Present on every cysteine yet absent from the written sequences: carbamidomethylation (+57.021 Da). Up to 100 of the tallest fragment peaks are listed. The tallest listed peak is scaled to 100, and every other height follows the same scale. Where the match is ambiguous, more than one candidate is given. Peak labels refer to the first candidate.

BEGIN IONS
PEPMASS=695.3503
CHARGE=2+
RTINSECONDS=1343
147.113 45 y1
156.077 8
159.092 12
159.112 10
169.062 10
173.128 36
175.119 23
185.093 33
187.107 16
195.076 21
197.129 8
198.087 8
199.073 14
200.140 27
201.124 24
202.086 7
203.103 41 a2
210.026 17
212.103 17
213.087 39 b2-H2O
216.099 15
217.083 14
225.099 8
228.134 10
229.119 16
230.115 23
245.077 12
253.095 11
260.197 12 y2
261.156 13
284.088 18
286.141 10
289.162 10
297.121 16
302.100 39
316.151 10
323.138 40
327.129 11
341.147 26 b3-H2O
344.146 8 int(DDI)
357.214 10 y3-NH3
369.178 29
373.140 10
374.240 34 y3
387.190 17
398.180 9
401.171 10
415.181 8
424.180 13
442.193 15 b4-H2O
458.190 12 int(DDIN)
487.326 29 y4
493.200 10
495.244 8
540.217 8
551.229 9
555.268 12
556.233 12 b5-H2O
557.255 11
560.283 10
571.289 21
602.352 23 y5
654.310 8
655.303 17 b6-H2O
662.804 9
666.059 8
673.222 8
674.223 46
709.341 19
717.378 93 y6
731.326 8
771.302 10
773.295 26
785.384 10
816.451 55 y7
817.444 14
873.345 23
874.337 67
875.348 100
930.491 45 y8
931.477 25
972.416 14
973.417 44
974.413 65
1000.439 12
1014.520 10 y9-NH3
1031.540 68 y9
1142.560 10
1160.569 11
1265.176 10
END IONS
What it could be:
#1 ETQTNVDDINIK	secure
Modifications: none
Formula: C57H96N16O24
Error: +5.5 ppm
Bond coverage: 9 of 11
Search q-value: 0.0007
Neutral mass: 1388.686 Da

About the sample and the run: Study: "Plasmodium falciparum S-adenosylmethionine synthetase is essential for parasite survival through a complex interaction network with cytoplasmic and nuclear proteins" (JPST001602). Sample details: organism: Plasmodium falciparum; strain: NF54; extract: streptavidin pull-down of biotinylated proteins; method: nanoLC-MS/MS Orbitrap Exploris 480 DDA positive mode. Enzyme used for proteolysis: trypsin. Fragmentation method: HCD.